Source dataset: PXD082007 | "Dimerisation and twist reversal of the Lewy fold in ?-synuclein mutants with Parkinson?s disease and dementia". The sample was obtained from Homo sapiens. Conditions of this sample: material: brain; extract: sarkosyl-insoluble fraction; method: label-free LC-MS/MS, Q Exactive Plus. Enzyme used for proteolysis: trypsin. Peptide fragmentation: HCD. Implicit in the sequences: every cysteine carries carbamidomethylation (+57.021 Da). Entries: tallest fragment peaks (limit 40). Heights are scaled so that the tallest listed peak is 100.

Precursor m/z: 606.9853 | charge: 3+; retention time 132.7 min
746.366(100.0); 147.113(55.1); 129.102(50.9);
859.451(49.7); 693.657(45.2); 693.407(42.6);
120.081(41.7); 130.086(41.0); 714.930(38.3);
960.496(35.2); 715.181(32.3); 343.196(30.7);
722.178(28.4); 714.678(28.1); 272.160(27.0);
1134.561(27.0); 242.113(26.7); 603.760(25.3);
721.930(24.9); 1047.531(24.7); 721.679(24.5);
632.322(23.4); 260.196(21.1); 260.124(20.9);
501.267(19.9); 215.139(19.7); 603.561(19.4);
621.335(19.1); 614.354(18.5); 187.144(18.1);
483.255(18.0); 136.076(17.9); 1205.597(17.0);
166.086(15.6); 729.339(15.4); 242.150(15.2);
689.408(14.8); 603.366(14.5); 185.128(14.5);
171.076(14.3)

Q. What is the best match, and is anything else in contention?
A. AGITSALASSTLNNEELK
Est. probability: 99%

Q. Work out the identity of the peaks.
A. 746.366: y6; 147.113: y1; 129.102: y1-H2O; 859.451: b10; 130.086: y1-NH3; 960.496: b11; 343.196: b4; 272.160: int. GIT; 1134.561: y10; 242.113: int. TSA-H2O; 1047.531: y9; 632.322: y5; 260.196: y2; 260.124: int. TSA; 501.267: b6; 215.139: int. IT; 614.354: b7; 187.144: int. IT-CO; 483.255: b6-H2O; 1205.597: y11; 729.339: y6-NH3; 242.150: b3; 185.128: int. AL

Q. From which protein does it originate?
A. Protein unc-13 homolog A (UNC13A, Q9UPW8), residues 516 to 533.

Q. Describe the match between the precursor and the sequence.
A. Calculation gives m/z 606.9863, hence an error of -1.6 ppm.

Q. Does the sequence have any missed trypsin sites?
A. Zero missed sites.

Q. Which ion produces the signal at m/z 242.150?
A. m/z 242.150 = b3; the first 3 residues (AGI), charge 1+.